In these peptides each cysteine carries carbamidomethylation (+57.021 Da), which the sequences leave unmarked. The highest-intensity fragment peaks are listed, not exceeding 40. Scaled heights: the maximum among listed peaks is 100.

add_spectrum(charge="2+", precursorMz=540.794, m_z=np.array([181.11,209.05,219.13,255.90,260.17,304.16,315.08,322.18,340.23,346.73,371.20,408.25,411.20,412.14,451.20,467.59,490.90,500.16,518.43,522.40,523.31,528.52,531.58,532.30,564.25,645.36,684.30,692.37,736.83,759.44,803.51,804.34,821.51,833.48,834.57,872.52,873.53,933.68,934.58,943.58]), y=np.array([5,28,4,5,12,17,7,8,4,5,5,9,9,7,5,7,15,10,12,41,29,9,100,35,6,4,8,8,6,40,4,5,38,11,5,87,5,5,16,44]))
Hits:
* HAINQQELK, 99%
PTMs: none
Calculated monoisotopic mass: 1079.5724 Da
Matched intensity: 66%
Source protein: Dynamin N-terminal domain-containing protein (NWMN_1351, A0A0H3KGG7)
Residues: 706-714
Observed mass: 1079.573 Da
Residues the ladder does not order: none
Ions assigned:
ion	m/z
a2	181.11
b2	209.05
y2	260.17
b3-H2O	304.16
b3	322.18
b6++	346.73
a4	408.25
b7++	411.20
parent-H2O++	531.58
b5	564.25
y5	645.36
b6	692.37
y6	759.44
b7-H2O	803.51
b7-NH3	804.34
b7	821.51
y7	872.52
y7 M+1	873.53
b8	934.58
y8	943.58

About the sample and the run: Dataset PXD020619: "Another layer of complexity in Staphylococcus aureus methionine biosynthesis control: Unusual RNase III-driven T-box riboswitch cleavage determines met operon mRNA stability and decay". The sample was sourced from Staphylococcus aureus subsp. aureus str. Newman. Sample conditions: strain: Newman; material: cells; medium: chemically defined medium without methionine; treatment: methionine addition after methionine deprivation; dose: 10 mM methionine. Digestion: trypsin. Fragment tolerance: 0.5 m/z.